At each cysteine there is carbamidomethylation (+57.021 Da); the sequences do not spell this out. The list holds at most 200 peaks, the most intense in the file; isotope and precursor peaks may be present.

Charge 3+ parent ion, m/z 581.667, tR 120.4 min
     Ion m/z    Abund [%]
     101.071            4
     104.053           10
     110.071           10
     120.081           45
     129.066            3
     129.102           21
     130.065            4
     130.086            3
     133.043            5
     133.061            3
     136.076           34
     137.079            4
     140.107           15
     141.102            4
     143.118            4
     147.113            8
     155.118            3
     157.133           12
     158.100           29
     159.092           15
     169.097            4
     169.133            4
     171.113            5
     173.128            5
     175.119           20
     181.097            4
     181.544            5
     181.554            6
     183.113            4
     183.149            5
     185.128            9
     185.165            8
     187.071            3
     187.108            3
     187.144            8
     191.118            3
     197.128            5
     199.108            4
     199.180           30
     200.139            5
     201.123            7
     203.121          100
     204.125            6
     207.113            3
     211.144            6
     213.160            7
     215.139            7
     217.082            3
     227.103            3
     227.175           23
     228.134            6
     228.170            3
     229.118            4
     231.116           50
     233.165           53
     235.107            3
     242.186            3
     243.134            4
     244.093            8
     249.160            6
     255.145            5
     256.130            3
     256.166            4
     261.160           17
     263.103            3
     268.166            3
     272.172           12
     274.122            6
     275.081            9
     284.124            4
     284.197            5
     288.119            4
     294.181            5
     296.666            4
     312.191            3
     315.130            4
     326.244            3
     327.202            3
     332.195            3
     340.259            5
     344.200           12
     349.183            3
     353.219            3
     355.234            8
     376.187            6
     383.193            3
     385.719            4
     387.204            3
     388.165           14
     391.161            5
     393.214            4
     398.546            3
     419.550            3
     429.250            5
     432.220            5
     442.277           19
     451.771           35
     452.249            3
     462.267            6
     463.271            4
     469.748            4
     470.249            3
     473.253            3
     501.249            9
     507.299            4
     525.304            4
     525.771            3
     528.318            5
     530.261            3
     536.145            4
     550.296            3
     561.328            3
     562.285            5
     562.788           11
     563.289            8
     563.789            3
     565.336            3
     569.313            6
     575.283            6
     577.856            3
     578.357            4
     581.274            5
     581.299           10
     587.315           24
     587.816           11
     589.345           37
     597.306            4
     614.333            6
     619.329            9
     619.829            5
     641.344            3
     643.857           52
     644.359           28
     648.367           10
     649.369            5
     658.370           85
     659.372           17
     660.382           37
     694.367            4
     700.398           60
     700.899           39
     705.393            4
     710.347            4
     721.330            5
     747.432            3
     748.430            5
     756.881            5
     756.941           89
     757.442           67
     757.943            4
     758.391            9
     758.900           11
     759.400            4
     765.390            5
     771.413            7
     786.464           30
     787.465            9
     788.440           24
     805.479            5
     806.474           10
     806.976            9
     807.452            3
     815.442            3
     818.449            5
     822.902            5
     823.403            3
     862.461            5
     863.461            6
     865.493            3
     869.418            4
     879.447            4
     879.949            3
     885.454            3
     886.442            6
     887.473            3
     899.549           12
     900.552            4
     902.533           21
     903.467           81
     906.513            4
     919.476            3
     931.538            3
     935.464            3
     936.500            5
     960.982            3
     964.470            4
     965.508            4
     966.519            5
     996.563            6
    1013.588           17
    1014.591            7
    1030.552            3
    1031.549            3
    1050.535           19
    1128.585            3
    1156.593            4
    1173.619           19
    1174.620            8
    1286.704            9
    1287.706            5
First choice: MVILLCNLKPAK[+56.0262]MR
Certainty: 0.75
Neutral mass: 1741.979 Da
Ion assignments:
* 104.053 = immonium M
* 133.043 = immonium C(cam)
* 175.119 = y1+
* 203.121 = a2+
* 204.125 = a2+ isotope
* 231.116 = b2+
* 326.244 = internal VIL
* 340.259 = internal ILL
* 344.200 = b3+
* 353.219 = internal PAK[+56.0262]
* 387.204 = internal LLC
* 388.165 = internal LCN
* 473.253 = y3-NH3+
* 501.249 = internal LLCN
* 507.299 = y8++
* 587.315 = y9++
* 587.816 = y9++ isotope
* 641.344 = y5-NH3+
* 643.857 = y10++
* 644.359 = y10++ isotope
* 658.370 = y5+
* 659.372 = y5+ isotope
* 700.398 = y11++
* 700.899 = y11++ isotope
* 748.430 = y12-NH3++
* 756.941 = y12++
* 757.442 = y12++ isotope
* 757.943 = y12++ 2nd isotope
* 786.464 = y6+
* 787.465 = y6+ isotope
* 806.474 = y13++
* 806.976 = y13++ isotope
* 899.549 = y7+
* 900.552 = y7+ isotope
* 996.563 = y8-NH3+
* 1013.588 = y8+
* 1014.591 = y8+ isotope
* 1156.593 = y9-NH3+
* 1173.619 = y9+
* 1174.620 = y9+ isotope
* 1286.704 = y10+
* 1287.706 = y10+ isotope

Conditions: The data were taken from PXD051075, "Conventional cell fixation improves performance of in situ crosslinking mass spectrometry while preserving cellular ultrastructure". Species in the dataset: Escherichia coli and Homo sapiens. The protease here was trypsin. The instrument was Orbitrap Eclipse, and the fragmentation method was HCD.